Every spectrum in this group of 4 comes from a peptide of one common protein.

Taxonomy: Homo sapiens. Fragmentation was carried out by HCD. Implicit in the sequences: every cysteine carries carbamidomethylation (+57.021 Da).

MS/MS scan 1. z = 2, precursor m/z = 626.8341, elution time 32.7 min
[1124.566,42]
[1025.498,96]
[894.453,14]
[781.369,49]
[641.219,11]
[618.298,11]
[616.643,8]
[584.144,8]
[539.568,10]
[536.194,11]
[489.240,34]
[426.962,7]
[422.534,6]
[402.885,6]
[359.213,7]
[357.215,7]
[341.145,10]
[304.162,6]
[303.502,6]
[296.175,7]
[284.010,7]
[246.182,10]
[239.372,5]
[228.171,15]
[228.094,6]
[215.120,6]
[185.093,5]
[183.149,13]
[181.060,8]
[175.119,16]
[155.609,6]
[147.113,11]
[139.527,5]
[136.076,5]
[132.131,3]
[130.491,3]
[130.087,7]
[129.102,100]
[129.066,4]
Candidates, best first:
1. KVMIYQDEVK - 99%
Annotated peaks: 147.11 y1, 246.18 y2, 618.30 y5, 781.37 y6, 894.45 y7, 1025.50 y8, 1124.57 y9, 228.17 b2, 359.21 b3, 129.10 y1-18, 130.09 y1-17, 357.22 y3-18, 136.08 imm(Y)

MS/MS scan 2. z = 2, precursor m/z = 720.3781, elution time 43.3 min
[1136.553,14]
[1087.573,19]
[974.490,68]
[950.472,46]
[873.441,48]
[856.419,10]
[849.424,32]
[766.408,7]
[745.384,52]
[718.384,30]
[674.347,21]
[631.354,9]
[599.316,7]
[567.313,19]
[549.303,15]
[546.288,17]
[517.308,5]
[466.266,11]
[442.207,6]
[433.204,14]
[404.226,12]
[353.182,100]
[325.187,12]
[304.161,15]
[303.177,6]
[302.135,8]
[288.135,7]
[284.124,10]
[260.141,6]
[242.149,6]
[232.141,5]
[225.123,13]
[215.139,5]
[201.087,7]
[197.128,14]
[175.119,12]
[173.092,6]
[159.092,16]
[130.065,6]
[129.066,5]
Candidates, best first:
1. [Gln->pyro-Glu]-QIQLTQAQLEER - 99%
Annotated peaks: 175.12 y1, 304.16 y2, 433.20 y3, 546.29 y4, 674.35 y5, 745.38 y6, 873.44 y7, 974.49 y8, 1087.57 y9, 225.12 b2, 353.18 b3, 466.27 b4, 567.31 b5, 766.41 b7, 856.42 y7-17, 599.32 y10-18(2+), 549.30 b5-18, 197.13 a2, 325.19 a3, 215.14 LT internal, 242.15 IQ internal

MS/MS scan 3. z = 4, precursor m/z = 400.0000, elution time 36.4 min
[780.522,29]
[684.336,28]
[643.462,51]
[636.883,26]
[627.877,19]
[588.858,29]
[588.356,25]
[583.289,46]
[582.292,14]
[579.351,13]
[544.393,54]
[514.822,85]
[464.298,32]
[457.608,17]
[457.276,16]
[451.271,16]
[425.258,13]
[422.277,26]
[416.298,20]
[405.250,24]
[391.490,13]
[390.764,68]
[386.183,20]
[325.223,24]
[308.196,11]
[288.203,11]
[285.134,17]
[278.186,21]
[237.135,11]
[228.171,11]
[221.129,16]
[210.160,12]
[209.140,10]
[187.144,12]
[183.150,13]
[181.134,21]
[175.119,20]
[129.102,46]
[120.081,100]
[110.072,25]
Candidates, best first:
1. KVPPFTFHVKKIR - 99%
Annotated peaks: 175.12 y1, 288.20 y2, 416.30 y3, 544.39 y4, 643.46 y5, 780.52 y6, 390.76 y6(2+), 464.30 y7(2+), 514.82 y8(2+), 588.36 y9(2+), 636.88 y10(2+), 457.28 y11(3+), 228.17 b2, 325.22 b3, 422.28 b4, 579.35 y9-18(2+), 627.88 y10-18(2+), 210.16 b2-18, 308.20 b3-17, 405.25 b4-17, 209.14 HV-28 internal, 237.14 HV internal, 285.13 FH internal, 386.18 TFH internal, 110.07 imm(H), 120.08 imm(F), 457.61 y11(3+) M+1, 588.86 y9(2+) M+1

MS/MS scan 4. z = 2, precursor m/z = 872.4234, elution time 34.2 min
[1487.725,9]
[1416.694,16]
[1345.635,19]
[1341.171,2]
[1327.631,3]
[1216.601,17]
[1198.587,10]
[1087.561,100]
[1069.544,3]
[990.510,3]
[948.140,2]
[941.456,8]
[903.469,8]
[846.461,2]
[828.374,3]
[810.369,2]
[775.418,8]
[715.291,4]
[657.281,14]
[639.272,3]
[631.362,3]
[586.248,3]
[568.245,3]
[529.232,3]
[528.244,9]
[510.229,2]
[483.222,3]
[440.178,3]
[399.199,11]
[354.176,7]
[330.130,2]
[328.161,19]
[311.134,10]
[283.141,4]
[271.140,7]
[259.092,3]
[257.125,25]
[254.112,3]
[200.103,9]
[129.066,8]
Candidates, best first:
1. GAQAAEEPSGAGSEELIK - 99%
Annotated peaks: 631.36 y5, 775.42 y7, 846.46 y8, 903.47 y9, 990.51 y10, 1087.56 y11, 1216.60 y12, 1345.64 y13, 1416.69 y14, 1487.73 y15, 129.07 b2, 257.13 b3, 328.16 b4, 399.20 b5, 528.24 b6, 657.28 b7, 1069.54 y11-18, 1198.59 y12-18, 1327.63 y13-18, 311.13 b4-17, 510.23 b6-18, 639.27 b7-18, 200.10 AQ internal, 259.09 EE internal, 271.14 AQA internal, 330.13 AEE internal

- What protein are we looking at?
  Caveolae-associated protein 1 (CAVIN1, Q6NZI2).

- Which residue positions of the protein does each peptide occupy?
  GAQAAEEPSGAGSEELIK (28-45), QIQLTQAQLEER (67-78), KVMIYQDEVK (152-161), KVPPFTFHVKKIR (317-329).

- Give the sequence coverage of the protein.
  Coverage: 53 of 390 residues, 14%.